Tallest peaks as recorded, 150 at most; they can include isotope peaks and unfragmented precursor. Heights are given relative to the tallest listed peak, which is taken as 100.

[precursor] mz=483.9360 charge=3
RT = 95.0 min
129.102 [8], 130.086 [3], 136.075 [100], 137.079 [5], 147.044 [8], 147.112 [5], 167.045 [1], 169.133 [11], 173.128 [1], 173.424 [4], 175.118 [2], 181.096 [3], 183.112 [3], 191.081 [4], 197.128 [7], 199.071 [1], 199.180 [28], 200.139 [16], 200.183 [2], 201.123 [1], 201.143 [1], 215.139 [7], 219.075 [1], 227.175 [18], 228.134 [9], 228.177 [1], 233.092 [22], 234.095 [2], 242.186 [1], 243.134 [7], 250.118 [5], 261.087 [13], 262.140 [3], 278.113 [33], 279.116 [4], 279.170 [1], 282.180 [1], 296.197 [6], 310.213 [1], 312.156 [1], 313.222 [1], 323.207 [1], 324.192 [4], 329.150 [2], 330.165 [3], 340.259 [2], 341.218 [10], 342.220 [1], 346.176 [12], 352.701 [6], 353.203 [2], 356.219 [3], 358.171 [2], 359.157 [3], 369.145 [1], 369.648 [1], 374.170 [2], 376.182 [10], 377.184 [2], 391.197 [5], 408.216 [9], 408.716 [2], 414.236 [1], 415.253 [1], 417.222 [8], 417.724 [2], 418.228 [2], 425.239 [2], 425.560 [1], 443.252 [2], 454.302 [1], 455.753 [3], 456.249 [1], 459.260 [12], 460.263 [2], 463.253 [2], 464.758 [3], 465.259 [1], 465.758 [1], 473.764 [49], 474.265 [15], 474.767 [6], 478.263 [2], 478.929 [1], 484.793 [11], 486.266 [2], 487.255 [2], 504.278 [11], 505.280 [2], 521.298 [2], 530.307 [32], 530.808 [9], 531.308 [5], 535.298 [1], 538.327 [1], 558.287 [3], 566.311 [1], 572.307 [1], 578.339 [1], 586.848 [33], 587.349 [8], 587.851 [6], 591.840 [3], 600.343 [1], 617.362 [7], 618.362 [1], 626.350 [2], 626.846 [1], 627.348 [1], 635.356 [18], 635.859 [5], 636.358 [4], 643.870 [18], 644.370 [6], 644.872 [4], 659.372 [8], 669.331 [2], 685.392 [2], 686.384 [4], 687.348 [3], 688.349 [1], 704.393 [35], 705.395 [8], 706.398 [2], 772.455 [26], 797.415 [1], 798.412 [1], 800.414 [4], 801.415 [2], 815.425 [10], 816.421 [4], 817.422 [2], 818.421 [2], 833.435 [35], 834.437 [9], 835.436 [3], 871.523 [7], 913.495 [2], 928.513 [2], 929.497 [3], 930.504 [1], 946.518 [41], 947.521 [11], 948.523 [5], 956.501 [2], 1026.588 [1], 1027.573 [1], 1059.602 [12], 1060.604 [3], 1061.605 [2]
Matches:
  YNLLLESLKNDK [0.99]
Elemental formula: C65H108N16O21; Cleavages seen: 11 of 11; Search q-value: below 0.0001; Order not fixed by the main ion series: none
Assignments:
147.112  y1 +K
262.140  y2 +D
376.182  y3 +N
704.393  y6 +SLK
352.701  y6++
417.222  y7++ +E
473.764  y8++ +L
1059.602  y9 +L
530.307  y9++
586.848  y10++ +L
643.870  y11++ +N
278.113  b2 +YN
391.197  b3 +L
504.278  b4 +L
617.362  b5 +L
833.435  b7 +ES
946.518  b8 +L
129.102  y1-H2O
130.086  y1-NH3
358.171  y3-H2O
359.157  y3-NH3
686.384  y6-H2O
408.216  y7-H2O++
464.758  y8-H2O++
521.298  y9-H2O++
578.339  y10-NH3++
635.356  y11-NH3++
261.087  b2-NH3
374.170  b3-NH3
486.266  b4-H2O
487.255  b4-NH3
600.343  b5-NH3
815.425  b7-H2O
928.513  b8-H2O
929.497  b8-NH3
250.118  a2
478.263  prec-NH3+++
173.128  internal SL-CO
183.112  internal SL-H2O
199.180  internal LL-CO
200.139  internal NL-CO
201.123  internal SL
215.139  internal LE-CO
227.175  internal LL
228.134  internal NL
242.186  internal LK
243.134  internal LE
312.156  internal LES-H2O
330.165  internal LES
340.259  internal LLL
341.218  internal NLL
356.219  internal LLE
443.252  internal LLES
454.302  internal NLLL
136.075  immonium Y
137.079  immonium Y isotope
200.183  internal LL-CO isotope
201.143  internal NL-CO isotope
228.177  internal LL isotope
279.116  b2 isotope
342.220  internal NLL isotope
353.203  y6++ isotope
377.184  y3 isotope
408.716  y7-H2O++ isotope
417.724  y7++ isotope
465.259  y8-H2O++ isotope
465.758  y8-H2O++ 2nd isotope
474.265  y8++ isotope
474.767  y8++ 2nd isotope
505.280  b4 isotope
530.808  y9++ isotope
531.308  y9++ 2nd isotope
587.349  y10++ isotope
587.851  y10++ 2nd isotope
618.362  b5 isotope
635.859  y11-NH3++ isotope
636.358  y11-NH3++ 2nd isotope
644.370  y11++ isotope
644.872  y11++ 2nd isotope
705.395  y6 isotope
706.398  y6 2nd isotope
816.421  b7-H2O isotope
817.422  b7-H2O 2nd isotope
834.437  b7 isotope
835.436  b7 2nd isotope
930.504  b8-NH3 isotope
947.521  b8 isotope
948.523  b8 2nd isotope
1060.604  y9 isotope
1061.605  y9 2nd isotope
Probable co-eluting peptide: PVIEELIR (2+), giving y1 175.118, b2 197.128, b3 310.213, y5 659.372, y6 772.455, y7 871.523

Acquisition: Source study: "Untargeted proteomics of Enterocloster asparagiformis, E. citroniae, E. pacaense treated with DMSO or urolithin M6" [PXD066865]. Conditions of this sample: material: cell lysate; treatment: vehicle (DMSO); time: 4 h. Cleaved with trypsin. The experiment used Orbitrap Fusion as its mass spectrometer.